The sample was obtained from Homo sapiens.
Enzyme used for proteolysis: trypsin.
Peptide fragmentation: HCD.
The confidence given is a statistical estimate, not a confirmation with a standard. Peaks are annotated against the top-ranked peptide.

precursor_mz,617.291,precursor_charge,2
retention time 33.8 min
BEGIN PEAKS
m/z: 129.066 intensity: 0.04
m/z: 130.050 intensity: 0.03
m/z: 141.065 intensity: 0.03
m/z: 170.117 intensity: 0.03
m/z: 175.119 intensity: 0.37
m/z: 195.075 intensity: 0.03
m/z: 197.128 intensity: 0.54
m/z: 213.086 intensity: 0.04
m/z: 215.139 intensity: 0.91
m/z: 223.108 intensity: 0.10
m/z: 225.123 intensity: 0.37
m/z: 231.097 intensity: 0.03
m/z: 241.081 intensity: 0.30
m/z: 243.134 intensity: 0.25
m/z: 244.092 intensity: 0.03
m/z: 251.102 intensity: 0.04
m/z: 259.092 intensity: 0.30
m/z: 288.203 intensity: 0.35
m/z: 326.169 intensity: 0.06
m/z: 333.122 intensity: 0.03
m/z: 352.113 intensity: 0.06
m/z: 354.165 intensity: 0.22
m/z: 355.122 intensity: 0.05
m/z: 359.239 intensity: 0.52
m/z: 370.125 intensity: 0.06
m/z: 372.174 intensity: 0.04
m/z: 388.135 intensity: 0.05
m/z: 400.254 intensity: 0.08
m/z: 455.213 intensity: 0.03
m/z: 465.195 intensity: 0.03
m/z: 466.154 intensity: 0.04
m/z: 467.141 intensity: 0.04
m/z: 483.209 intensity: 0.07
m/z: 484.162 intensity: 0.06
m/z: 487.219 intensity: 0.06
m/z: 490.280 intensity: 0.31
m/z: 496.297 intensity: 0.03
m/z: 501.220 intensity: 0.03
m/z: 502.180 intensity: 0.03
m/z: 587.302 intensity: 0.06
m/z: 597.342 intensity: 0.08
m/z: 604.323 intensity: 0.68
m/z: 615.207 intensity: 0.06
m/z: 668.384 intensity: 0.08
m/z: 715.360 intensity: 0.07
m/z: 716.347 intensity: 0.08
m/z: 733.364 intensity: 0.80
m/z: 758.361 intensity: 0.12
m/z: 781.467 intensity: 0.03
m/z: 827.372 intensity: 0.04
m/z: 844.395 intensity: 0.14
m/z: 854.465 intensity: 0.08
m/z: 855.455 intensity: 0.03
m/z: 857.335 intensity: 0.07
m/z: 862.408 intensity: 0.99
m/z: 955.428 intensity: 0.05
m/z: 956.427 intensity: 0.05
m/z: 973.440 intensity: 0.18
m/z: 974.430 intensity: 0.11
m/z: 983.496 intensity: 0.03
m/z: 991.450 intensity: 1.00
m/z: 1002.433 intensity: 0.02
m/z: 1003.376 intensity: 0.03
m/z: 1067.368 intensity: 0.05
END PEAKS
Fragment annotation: y1 +R at 175.119; y2 +L at 288.203; y3 +A at 359.239; y4 +M at 490.280; y5 +N at 604.323; y6 +E at 733.364; y7 +E at 862.408; y8 +E at 991.450; b2 +EL at 243.134; b3 +E at 372.174; b4 +E at 501.220; y5-NH3 at 587.302; y6-H2O at 715.360; y7-H2O at 844.395; y8-H2O at 973.440; y8-NH3 at 974.430; y8-H2O++ at 487.219; b2-H2O at 225.123; b3-H2O at 354.165; b4-H2O at 483.209; b7-H2O at 857.335; a2 at 215.139; internal EE-CO at 231.097; internal EE-H2O at 241.081; internal EN at 244.092; internal EE at 259.092; internal EEE-H2O at 370.125; internal EEE at 388.135; internal EEEN at 502.180
Best hit: ELEEENMALR (99%)
Mods: none; Monoisotopic mass: 1232.5707 Da; Bonds covered: 8 of 9; Measured neutral mass: 1232.567 Da; Stretches of unproven order: E1-L2